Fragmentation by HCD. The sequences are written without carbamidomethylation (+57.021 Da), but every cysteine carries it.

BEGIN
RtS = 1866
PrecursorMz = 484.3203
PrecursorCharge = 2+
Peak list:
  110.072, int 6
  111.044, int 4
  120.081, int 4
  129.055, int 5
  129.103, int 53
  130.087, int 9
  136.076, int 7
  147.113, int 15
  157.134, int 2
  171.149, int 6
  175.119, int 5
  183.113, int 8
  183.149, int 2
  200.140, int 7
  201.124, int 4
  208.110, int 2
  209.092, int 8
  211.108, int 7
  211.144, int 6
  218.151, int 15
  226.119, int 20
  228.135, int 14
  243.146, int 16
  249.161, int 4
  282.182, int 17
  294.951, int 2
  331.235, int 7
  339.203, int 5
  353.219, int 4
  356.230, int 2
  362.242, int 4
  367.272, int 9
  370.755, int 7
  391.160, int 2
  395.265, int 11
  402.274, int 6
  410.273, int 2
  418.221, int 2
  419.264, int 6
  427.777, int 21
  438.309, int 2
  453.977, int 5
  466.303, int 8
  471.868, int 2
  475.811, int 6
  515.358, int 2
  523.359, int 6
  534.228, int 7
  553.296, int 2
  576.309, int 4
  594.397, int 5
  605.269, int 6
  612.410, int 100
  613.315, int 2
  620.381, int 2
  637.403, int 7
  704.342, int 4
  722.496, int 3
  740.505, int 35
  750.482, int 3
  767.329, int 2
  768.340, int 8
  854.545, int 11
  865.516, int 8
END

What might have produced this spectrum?
INKPLAIAK
Chance of being right: 0.99
Lower-ranked matches: n/a

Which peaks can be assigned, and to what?
  147.113 y1
  218.151 y2
  331.235 y3
  402.274 y4
  515.358 y5
  612.410 y6
  740.505 y7
  370.755 y7++
  854.545 y8
  427.777 y8++
  228.135 b2
  356.230 b3
  637.403 b6
  750.482 b7
  129.103 y1-H2O
  130.087 y1-NH3
  201.124 y2-NH3
  362.242 y7-NH3++
  419.264 y8-NH3++
  211.108 b2-NH3
  339.203 b3-NH3
  620.381 b6-NH3
  200.140 a2
  722.496 a7
  475.811 prec-NH3++
  183.149 internal-PL-CO
  211.144 internal-PL
  243.146 internal-NK
  282.182 internal-PLA
  395.265 internal-PLAI
  466.303 internal-PLAIA